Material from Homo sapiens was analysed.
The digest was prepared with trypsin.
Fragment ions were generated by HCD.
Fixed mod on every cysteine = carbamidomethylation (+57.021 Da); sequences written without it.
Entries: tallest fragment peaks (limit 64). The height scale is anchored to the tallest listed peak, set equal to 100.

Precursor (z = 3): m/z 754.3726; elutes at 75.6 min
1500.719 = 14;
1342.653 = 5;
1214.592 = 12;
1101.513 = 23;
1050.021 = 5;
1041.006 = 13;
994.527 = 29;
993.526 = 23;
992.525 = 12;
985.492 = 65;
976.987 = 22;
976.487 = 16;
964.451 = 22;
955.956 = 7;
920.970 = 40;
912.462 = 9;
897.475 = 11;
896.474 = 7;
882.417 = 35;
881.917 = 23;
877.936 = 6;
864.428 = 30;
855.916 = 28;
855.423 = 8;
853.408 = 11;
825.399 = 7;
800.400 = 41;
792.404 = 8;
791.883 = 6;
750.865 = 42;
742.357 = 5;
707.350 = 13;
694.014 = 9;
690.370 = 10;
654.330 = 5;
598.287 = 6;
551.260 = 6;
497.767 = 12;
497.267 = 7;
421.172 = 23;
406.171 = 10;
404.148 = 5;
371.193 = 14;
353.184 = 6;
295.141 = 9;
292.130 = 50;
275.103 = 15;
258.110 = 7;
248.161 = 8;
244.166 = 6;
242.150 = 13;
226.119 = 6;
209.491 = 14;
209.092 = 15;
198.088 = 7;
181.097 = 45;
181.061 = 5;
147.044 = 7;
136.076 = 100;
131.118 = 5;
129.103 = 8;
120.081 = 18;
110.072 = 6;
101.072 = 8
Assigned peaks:
101.072 → immonium Q
110.072 → immonium H
129.103 → y1-18
136.076 → immonium Y
242.150 → int LQ
248.161 → y2
258.110 → int QE
275.103 → b2-17
292.130 → b2
353.184 → int QEL-18
371.193 → int QEL
404.148 → b3-17
421.172 → b3
551.260 → y9^2
707.350 → y12^2
742.357 → y13-17^2
750.865 → y13^2
791.883 → y14-17^2
792.404 → y6
800.400 → y14^2
855.423 → y15-18^2
855.916 → y15-17^2
864.428 → y15^2
912.462 → y16-17^2
920.970 → y16^2
964.451 → y8
976.487 → y17-18^2
976.987 → y17-17^2
985.492 → y17^2
1041.006 → y18-17^2
1101.513 → y9
1214.592 → y10
1342.653 → y11
1500.719 → y13
Best match: YQELQVSAQLHGDRMQETK
Chance of being right: 99%
Formula: C95H153N29O33S
Calculated monoisotopic mass: 2260.0906 Da
Precursor error: +2.4 ppm
Bonds covered: 12 of 18
Taxon: Homo sapiens
Order taken from the database: Y1-Q2, G12-D13, R14-E17, T18-K19